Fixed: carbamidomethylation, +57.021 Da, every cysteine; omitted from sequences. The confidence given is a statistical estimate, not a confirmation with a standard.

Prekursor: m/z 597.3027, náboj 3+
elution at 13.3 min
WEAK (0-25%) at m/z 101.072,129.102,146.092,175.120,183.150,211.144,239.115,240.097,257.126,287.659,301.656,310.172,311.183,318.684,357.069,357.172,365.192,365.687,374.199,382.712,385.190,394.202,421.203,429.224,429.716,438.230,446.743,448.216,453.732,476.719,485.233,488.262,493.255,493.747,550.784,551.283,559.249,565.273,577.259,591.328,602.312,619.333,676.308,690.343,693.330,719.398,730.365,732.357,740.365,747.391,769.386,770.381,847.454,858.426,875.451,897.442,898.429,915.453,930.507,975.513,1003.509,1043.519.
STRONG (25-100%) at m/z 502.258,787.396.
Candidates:
1. GPRPPNQQQPIEGTDR | 99%
Mods: none
Theoretical neutral mass: 1788.8867 Da
Intensity explained: 88%
Bonds covered: 9 of 15
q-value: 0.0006
Taxon: Homo sapiens
Observed mass: 1788.886 Da
Identified fragments: 101.072: immonium Q, 175.120: y1, 183.150: int(PI-CO), 211.144: int(PI), 257.126: int(QQ), 301.656: b6-NH3++, 310.172: b6++, 311.183: b3, 365.192: b7-H2O++, 365.687: b7-NH3++, 374.199: b7++, 394.202: y7++, 429.224: b8-H2O++, 429.716: b8-NH3++, 438.230: b8++, 448.216: y4, 488.262: b5-NH3, 493.255: b9-H2O++, 493.747: b9-NH3++, 502.258: b9++, 550.784: b10++, 551.283: b10++ isotope, 559.249: y5-H2O, 565.273: int(PPNQQ), 577.259: y5, 602.312: b6-NH3, 619.333: b6, 690.343: y6, 693.330: int(PPNQQQ), 719.398: a7, 730.365: b7-NH3, 740.365: y13++, 747.391: b7, 769.386: y7-H2O, 787.396: y7, 847.454: a8, 858.426: b8-NH3, 875.451: b8, 897.442: y8-H2O, 898.429: y8-NH3, 915.453: y8, 975.513: a9, 1003.509: b9, 1043.519: y9

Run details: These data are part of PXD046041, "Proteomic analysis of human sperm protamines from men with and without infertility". The biological material was derived from Homo sapiens. The sample: material: sperm; extract: acid-extracted protamines, gel bands of protamine 1 and 2. Proteins were proteolysed with trypsin. The mass spectrometer used for acquisition was Orbitrap Fusion Lumos.